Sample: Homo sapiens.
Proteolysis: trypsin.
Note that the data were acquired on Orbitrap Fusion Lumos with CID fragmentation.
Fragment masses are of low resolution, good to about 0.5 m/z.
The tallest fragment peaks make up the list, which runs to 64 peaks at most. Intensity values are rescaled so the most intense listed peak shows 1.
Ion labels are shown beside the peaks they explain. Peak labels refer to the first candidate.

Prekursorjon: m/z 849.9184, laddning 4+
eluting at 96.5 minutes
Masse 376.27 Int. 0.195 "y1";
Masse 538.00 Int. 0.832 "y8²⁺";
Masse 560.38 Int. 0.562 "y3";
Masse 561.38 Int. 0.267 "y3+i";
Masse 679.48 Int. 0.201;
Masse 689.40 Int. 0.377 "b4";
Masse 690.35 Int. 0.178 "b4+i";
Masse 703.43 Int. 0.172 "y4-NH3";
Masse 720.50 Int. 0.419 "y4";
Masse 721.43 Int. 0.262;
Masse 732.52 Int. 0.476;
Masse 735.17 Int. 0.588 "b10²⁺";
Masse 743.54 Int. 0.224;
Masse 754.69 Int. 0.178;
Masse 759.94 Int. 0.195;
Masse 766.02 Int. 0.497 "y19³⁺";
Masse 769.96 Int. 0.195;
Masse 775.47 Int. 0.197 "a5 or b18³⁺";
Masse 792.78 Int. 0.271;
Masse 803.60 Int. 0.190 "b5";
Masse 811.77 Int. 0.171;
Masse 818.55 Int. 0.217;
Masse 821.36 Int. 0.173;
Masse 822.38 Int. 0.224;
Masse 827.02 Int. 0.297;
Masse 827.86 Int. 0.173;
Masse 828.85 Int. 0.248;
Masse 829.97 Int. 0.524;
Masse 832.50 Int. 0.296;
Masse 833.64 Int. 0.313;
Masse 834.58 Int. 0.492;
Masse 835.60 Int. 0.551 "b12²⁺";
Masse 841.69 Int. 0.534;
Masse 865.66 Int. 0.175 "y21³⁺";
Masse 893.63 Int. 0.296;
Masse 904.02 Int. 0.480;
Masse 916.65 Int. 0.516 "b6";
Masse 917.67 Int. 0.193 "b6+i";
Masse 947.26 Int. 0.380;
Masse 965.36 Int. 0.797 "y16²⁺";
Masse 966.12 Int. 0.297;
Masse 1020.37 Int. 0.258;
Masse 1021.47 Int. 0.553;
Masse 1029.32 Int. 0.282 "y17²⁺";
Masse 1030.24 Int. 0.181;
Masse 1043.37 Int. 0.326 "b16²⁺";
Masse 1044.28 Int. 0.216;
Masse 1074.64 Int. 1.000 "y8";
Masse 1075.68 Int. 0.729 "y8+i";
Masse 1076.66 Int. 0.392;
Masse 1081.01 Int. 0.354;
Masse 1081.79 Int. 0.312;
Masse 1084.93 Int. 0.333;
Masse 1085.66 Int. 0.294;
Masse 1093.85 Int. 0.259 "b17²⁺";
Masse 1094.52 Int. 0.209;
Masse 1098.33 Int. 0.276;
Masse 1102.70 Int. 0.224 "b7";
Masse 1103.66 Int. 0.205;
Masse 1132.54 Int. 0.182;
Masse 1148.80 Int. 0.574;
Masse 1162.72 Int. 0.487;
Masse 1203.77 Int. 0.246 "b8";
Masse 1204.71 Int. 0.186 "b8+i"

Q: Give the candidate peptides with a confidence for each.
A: [+229.1629]-SWADNLWTHQNSSSLQTHPEGAC[+57.0215]PSK[+229.1629]
Estimated probability: 99%
Other possibilities: none in contention

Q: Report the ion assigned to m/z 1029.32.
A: mz=1029.32; ion=y17²⁺; description=the last 17 residues (QNSSSLQTHPEGACPSK), charge 2+

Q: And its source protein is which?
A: Inositol-trisphosphate 3-kinase C (ITPKC, Q96DU7), residues 190 to 215.

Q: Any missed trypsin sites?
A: Zero missed sites.